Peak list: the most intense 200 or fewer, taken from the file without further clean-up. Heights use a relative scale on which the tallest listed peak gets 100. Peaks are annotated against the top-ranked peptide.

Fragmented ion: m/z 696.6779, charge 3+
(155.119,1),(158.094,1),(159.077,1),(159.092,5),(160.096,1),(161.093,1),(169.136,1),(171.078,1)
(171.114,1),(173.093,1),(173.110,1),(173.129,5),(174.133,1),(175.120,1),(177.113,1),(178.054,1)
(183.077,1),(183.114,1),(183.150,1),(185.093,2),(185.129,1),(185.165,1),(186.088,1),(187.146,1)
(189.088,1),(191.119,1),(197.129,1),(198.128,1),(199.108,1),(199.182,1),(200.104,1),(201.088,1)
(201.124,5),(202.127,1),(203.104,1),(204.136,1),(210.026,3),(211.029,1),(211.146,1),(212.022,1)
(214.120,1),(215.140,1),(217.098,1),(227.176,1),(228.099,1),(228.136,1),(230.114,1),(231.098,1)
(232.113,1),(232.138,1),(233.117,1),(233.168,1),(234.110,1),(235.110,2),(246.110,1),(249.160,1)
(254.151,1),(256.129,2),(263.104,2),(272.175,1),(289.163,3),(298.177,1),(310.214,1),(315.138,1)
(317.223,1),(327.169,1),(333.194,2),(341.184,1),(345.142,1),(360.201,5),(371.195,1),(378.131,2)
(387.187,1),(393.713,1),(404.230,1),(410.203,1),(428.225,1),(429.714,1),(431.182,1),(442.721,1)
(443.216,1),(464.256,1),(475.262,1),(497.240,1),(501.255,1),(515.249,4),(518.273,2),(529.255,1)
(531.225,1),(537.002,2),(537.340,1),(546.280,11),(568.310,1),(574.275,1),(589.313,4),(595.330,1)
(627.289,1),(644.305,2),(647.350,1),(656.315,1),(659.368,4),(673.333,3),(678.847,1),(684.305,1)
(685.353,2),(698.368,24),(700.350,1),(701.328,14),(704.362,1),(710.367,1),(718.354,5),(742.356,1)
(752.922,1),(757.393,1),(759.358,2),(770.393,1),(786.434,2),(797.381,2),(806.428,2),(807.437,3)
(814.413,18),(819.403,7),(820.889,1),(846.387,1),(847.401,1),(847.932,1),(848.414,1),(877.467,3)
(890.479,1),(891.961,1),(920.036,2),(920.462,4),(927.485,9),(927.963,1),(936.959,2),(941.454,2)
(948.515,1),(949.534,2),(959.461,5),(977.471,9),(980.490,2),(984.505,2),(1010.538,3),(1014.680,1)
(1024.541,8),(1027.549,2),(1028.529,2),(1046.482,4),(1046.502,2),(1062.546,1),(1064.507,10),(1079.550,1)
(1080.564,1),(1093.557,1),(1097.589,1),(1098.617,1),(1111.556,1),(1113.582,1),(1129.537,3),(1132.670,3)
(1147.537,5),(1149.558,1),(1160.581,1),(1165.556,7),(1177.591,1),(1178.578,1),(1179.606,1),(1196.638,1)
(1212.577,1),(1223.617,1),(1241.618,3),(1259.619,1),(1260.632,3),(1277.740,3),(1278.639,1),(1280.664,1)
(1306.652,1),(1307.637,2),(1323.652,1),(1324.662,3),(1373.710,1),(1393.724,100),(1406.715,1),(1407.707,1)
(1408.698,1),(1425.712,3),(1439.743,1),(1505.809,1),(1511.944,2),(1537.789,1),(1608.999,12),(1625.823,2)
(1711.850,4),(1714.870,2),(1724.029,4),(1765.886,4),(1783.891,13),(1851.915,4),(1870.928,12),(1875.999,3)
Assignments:
175.120	y1 +R
232.138	y2 +G
289.163	y3 +G
360.201	y4 +A
546.280	y5 +W
659.368	y6 +L
806.428	y7 +F
877.467	y8 +A
1024.541	y9 +F
1111.556	y10 +S
201.124	b2 +LS
848.414	b8
977.471	b9 +E
1064.507	b10 +S
158.094	y1-NH3
529.255	y5-NH3
1093.557	y10-H2O
1711.850	y15-H2O
183.114	b2-H2O
254.151	b3-H2O
341.184	b4-H2O
959.461	b9-H2O
1046.482	b10-H2O
173.129	a2
186.088	AGG internal
228.099	SAS-H2O internal
246.110	SAS internal
159.092	Imm-W
160.096	Imm-W 13C
174.133	a2 13C
202.127	b2 13C
Rank 1: LSASSLTM[+57.0215]ESFAFLWAGGR 45% / LSASSLTME[+57.0215]SFAFLWAGGR 5% / something unlisted 50%
The peaks do not settle the modification site.
Observed mass: 2087.012 Da

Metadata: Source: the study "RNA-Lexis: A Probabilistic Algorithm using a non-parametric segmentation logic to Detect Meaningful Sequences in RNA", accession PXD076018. This one is from Homo sapiens. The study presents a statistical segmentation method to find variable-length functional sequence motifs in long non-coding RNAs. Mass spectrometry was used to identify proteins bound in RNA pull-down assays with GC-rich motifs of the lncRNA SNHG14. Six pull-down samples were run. The protease here was trypsin. Instrument | Orbitrap Exploris 480. The peak lists were processed by MaxQuant, which moves fragments of known charge to their 1+ m/z.